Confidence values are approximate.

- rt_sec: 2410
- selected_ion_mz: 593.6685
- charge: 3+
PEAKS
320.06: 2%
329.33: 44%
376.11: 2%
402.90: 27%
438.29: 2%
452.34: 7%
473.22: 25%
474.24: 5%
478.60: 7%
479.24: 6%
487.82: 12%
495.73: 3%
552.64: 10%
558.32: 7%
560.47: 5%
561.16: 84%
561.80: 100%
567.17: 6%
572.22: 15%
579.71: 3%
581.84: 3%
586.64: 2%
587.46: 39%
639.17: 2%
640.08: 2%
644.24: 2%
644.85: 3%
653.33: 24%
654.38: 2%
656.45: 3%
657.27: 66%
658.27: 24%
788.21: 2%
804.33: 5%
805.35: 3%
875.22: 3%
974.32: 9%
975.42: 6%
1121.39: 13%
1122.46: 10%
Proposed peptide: (+229.16)-IDSLMNAVGC(+57.02)LK(+229.16)
Confidence in the match: 90%
Alternatives: none close
Modifications: a TMT 6/10/11-plex tag on the N-terminus, carbamidomethylation on C10 and a TMT 6/10/11-plex tag on K12 | Precursor mass error: +0.0 ppm | Bonds covered: 5 of 11 | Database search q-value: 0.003 | Observed mass: 1777.984 Da | Order taken from the database: I1-L4, V8-L11
Peaks accounted for: [(561.80, "y8++"), (587.46, "p-H2O+++"), (1121.39, "y8"), (487.82, "b7++"), (1122.46, "y8 13C"), (552.64, "y8-NH3++ or y8-H2O++"), (974.32, "b7"), (478.60, "b7-H2O++"), (452.34, "b6++"), (975.42, "b7 13C"), (495.73, "y7++"), (376.11, "y1")]

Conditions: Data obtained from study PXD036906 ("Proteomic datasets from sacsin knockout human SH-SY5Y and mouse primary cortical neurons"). Taxon: Mus musculus. Protein cleavage by trypsin. Spectra were acquired by CID fragmentation. Low-resolution MS/MS; allow 0.5 m/z on fragment masses.